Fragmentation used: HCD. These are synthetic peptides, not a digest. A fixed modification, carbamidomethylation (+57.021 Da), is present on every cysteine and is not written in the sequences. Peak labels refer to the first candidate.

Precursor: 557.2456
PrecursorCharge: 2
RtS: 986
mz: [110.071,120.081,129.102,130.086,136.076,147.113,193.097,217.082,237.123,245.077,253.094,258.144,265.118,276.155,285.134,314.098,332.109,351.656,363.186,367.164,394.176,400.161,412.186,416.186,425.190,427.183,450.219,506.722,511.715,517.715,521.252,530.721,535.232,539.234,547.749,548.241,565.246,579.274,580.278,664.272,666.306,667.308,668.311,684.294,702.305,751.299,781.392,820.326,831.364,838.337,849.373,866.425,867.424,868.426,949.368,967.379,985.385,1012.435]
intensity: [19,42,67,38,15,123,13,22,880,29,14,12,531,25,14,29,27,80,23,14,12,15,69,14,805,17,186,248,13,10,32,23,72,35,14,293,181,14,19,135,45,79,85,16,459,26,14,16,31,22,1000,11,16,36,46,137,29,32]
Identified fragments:
y1 +K: 147.113
y2 +E: 276.155
y3 +S: 363.186
y4 +S: 450.219
y5 +D: 565.246
y6 +H: 702.305
y6++: 351.656
y7 +F: 849.373
y7++: 425.190
y8 +Y: 1012.435
y8++: 506.722
b2 +TY: 265.118
b3 +F: 412.186
b5 +HD: 664.272
b6 +S: 751.299
b7 +S: 838.337
b8 +E: 967.379
y1-H2O: 129.102
y1-NH3: 130.086
y2-H2O: 258.144
y6-H2O: 684.294
y7-H2O: 831.364
y7-H2O++: 416.186
b3-H2O: 394.176
b7-H2O: 820.326
b8-H2O: 949.368
a2: 237.123
precursor-H2O++: 548.241
internal SE: 217.082
internal HD: 253.094
internal FH: 285.134
internal FHD: 400.161
immonium H: 110.071
immonium F: 120.081
immonium Y: 136.076
Best hit: TYFHDSSEK
Estimated probability: 0.99
Alternative assignments: n/a
Modified residues: none | Chemical formula: C49H68N12O18 | Calculated monoisotopic mass: 1112.4775 Da | Neutral mass: 1112.477 Da | Order not shown by the fragments: none